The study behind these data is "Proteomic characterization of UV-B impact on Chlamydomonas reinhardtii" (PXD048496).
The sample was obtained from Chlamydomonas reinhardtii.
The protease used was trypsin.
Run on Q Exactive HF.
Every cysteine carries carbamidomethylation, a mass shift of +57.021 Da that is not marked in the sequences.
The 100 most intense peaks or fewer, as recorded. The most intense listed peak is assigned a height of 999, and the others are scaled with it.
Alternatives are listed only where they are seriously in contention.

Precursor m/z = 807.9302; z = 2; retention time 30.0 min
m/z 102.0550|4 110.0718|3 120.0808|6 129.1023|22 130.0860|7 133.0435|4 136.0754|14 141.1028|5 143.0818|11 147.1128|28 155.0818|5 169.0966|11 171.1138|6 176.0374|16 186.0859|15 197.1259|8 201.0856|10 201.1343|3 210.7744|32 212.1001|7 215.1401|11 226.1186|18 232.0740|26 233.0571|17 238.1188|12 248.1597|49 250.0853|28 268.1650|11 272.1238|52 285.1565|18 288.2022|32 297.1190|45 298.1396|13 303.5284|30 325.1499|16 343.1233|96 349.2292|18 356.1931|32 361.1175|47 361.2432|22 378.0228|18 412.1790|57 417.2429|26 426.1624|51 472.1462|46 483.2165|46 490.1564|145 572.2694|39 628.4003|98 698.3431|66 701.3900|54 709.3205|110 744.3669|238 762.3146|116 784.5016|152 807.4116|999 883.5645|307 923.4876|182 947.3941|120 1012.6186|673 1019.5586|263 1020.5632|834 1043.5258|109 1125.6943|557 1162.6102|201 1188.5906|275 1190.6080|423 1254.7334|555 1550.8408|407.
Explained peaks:
* 147.1128 = y1 +K
* 248.1597 = y2 +T
* 361.2432 = y3 +I
* 628.4003 = y6 +PGI
* 784.5016 = y7 +R
* 883.5645 = y8 +V
* 1012.6186 = y9 +E
* 1125.6943 = y10 +I
* 1254.7334 = y11 +E
* 176.0374 = b1 +(fo)-M(ox)
* 233.0571 = b2 +G
* 361.1175 = b3 +Q
* 490.1564 = b4 +E
* 129.1023 = y1-H2O
* 130.0860 = y1-NH3
* 297.1190 = b3-CH4SO
* 426.1624 = b4-CH4SO
* 472.1462 = b4-H2O
* 1190.6080 = b11-CH4SO
* 268.1650 = internal PGI
* 102.0550 = imm(E)
Putative peptide: (fo)-M(ox)GQEIEVRPGIITK (probable)
Modifications: formylation on the N-terminus and oxidation on M1; Molecular formula: C69H119N19O23S; Precursor error: +0.7 ppm; Cleavages seen: 11 of 13; Protein: Elongation factor Tu, chloroplastic (CHLRE_02g098450v5, A8I232); Residues: 281-294; Order not fixed by the main ion series: P9-I11